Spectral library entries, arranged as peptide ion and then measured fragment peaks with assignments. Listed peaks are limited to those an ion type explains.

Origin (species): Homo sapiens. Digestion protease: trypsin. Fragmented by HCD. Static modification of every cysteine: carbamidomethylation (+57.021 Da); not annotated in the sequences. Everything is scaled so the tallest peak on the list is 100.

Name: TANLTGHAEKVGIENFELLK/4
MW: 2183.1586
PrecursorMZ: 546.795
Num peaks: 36
110.072 5 imm H
120.081 15 imm F
129.102 33 y1-H2O
130.086 12 y1-NH3
145.097 100 a2
147.113 23 y1
173.092 38 b2
186.087 8 int AN
200.139 37 int NL-CO
228.134 12 int NL
260.198 9 y2
287.134 5 b3
329.182 5 int NLT
373.282 7 y3
502.326 5 y4
542.970 6 y14^3
543.303 8 y14^3 iso1
561.977 7 y15^3
595.656 18 y16^3
633.355 9 y17^3
633.684 14 y17^3 iso1
671.367 29 y18^3
695.044 19 y19^3
745.417 9 y13^2
763.431 11 y6
813.951 6 y14^2
814.451 8 y14^2 iso1
842.455 16 y15^2
884.471 5 y16-NH3^2
892.478 17 y7
892.980 26 y16^2
893.482 38 y16^2 iso1
949.518 4 y17^2
1005.555 4 y8
1062.584 20 y9
1161.648 6 y10
Probability: 99%

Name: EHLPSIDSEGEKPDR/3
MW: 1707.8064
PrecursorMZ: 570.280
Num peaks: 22
175.120 5 y1
249.100 21 b2-H2O
267.110 27 b2
351.184 4 y6^2
362.185 13 b3-H2O
380.195 33 b3
387.200 4 y3
413.205 3 int PSID
459.223 4 y8^2
515.297 3 y4
516.737 2 y9^2
527.264 5 y14^3
564.276 55 b5
573.280 3 y10^2
616.796 5 y11^2
656.320 4 y12-H2O^2
665.322 100 y12^2
701.362 4 y6
712.862 1 y13-H2O^2
721.864 34 y13^2
917.445 3 y8
1032.466 3 y9
Probability: 99%

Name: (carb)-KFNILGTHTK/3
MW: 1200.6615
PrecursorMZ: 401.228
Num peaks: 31
110.071 15 imm H
120.081 50 imm F
129.102 15 y1-H2O
130.086 4 y1-NH3
144.113 6 a1
147.113 9 y1
200.139 35 int NI-CO
228.134 12 int NI
239.114 8 int TH
248.161 8 y2
262.119 16 int FN
272.148 4 y5^2
296.135 11 int GTH
302.150 13 b2-NH3
319.177 9 b2
367.209 7 y3-H2O
375.203 5 int FNI
385.219 12 y3
397.183 12 int GTHT
416.193 24 b3-NH3
433.219 34 b3
486.268 7 y4
518.309 12 a4
525.278 24 y5-H2O
529.277 16 b4-NH3
543.289 100 y5
546.304 26 b4
638.362 10 y6-H2O
656.373 56 y6
769.458 8 y7
883.502 5 y8
Probability: 99%

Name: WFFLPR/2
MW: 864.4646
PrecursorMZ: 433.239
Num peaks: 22
112.087 2 imm R-NH3
120.081 9 imm F
157.108 1 y1-H2O
158.092 5 y1-NH3
159.092 43 imm W
175.119 17 y1
233.164 3 int FL-CO
254.161 3 y2-H2O
255.145 46 y2-NH3
261.160 1 int FL
267.149 4 int FF-CO
272.171 27 y2
295.143 5 int FF
306.160 19 a2
334.155 4 b2
368.228 4 y3-NH3
385.255 21 y3
424.726 2 precursor-NH3^2
515.300 1 y4-NH3
532.324 100 y4
662.367 1 y5-NH3
679.392 56 y5
Probability: 99%